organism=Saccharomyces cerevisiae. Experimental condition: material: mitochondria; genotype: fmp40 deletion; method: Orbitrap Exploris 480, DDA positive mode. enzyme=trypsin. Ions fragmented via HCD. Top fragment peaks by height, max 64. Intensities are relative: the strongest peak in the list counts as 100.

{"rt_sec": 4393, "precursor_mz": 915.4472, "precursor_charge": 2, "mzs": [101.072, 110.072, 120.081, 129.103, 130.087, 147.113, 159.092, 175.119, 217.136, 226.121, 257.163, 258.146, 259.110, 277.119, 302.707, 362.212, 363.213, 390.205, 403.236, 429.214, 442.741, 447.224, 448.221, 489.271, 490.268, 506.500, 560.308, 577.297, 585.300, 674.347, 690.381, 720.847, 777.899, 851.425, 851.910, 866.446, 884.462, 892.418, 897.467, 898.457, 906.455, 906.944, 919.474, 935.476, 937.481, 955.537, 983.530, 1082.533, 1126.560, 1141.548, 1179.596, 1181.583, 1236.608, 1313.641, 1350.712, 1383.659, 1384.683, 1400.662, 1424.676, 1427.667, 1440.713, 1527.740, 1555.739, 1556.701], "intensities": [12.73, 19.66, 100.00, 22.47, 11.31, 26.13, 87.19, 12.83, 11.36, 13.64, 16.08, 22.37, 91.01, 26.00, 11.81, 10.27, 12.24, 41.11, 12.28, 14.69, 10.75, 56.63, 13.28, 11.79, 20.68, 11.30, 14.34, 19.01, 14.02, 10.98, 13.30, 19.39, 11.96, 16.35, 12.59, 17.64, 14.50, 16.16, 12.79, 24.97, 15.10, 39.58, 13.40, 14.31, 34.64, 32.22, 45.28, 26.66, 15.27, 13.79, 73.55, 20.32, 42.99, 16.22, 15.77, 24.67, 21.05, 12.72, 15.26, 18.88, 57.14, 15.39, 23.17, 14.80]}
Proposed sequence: QNFQFKFSENLGSQR
Confidence: probable
Mods: none | Molecular formula: C81H120N24O25 | Precursor error: -3.2 ppm | Matched intensity: 29% | Bond coverage: 7 of 14 | Species: Saccharomyces cerevisiae | Specificity: one end was not made by the enzyme
Peaks accounted for: 101.072 (a_1) | 120.081 (immonium F) | 175.119 (y_1) | 390.205 (y_3) | 429.214 (y_4-H2O) | 447.224 (y_4) | 560.308 (y_5) | 674.347 (y_6) | 720.847 (b_12++) | 851.425 (y_14++) | 906.455 (p-H2O++) | 906.944 (p-NH3++) | 1383.659 (b_11) | 1440.713 (b_12) | 1527.740 (b_13)